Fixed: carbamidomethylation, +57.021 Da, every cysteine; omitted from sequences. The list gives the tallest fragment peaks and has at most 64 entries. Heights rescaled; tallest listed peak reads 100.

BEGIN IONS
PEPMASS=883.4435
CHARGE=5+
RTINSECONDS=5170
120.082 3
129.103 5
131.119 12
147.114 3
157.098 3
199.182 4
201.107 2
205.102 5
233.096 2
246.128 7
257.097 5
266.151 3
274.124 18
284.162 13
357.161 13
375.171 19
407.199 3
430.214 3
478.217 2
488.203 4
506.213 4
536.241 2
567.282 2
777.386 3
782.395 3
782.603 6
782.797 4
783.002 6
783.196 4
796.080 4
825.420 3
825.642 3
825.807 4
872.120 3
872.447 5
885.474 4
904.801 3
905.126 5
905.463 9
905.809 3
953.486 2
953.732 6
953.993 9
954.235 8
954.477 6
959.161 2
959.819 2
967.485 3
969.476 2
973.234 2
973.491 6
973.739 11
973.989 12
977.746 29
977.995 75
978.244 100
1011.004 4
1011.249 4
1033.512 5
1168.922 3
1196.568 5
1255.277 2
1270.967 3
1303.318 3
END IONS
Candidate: LCTMPPVGTDLNTVKDQLNEMKEFKVEVYQQQIEMEK, 0.90
Share of listed intensity explained: 20%; Backbone bonds with an ion: 10 of 36
Peak identities: y1 (147.114); y3 (407.199); y4 (536.241); y6 (777.386); y8 (1033.512); y9 (1196.568); y32+++ (1270.967); y33+++ (1303.318); b2 (274.124); b3 (375.171); b4 (506.213); y1-H2O (129.103); b3-H2O (357.161); b4-H2O (488.203); a2 (246.128); a4 (478.217); imm F (120.082)

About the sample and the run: The sample comes from Homo sapiens. Experimental condition: extract: whole proteome; method: triplex SILAC (light/medium/heavy), basic reversed-phase fractionation, Q Exactive; silac mix: light DMSO, medium lenalidomide 1 uM, heavy lenalidomide 10 uM; fraction: 18. Digestion was done with trypsin. Which fragmentation method? HCD.